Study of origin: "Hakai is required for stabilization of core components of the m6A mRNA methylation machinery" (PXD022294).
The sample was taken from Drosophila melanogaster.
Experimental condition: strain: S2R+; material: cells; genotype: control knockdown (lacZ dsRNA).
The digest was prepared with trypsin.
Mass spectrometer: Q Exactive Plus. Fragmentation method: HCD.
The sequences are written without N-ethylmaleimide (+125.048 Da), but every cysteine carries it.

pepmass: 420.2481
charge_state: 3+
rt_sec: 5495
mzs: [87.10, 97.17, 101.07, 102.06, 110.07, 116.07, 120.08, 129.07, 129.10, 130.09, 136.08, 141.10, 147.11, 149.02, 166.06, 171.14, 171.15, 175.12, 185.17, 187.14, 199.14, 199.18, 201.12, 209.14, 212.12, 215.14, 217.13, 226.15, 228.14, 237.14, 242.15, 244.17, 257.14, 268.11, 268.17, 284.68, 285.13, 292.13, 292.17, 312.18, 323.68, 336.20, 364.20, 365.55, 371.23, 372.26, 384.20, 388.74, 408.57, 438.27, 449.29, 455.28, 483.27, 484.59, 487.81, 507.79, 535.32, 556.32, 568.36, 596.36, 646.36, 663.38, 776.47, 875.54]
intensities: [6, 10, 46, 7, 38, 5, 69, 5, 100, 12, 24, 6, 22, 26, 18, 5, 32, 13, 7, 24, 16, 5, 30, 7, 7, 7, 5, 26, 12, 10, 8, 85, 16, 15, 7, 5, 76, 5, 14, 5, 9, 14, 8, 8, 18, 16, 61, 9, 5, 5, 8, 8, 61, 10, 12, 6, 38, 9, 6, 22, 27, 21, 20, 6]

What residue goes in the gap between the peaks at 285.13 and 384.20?
The distance between the peaks is 99.07, which fits the residue mass of valine (V), 99.07.

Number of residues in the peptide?
10 residues.

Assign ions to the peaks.
101.07 (immonium Q), 110.07 (immonium H), 120.08 (immonium F), 129.10 (y1-H2O), 130.09 (y1-NH3), 136.08 (immonium Y), 147.11 (y1), 171.15 (int(VV-CO)), 199.14 (int(VV)), 209.14 (int(HV-CO)), 226.15 (y2-H2O), 237.14 (int(HV)), 242.15 (int(LQ)), 244.17 (y2), 257.14 (a2), 268.17 (y4²⁺), 285.13 (b2), 292.13 (int(QY)), 292.17 (int(YK)), 323.68 (y5-NH3²⁺), 336.20 (int(HVV)), 371.23 (y9³⁺), 372.26 (y3), 384.20 (b3), 388.74 (y6²⁺), 438.27 (y7²⁺), 449.29 (int(HVVL)), 455.28 (a4), 483.27 (b4), 487.81 (y8²⁺), 535.32 (y4), 568.36 (a5), 596.36 (b5), 646.36 (y5-NH3), 663.38 (y5), 776.47 (y6), 875.54 (y7)

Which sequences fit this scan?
{"FHVVLQYKPK": "near certain"}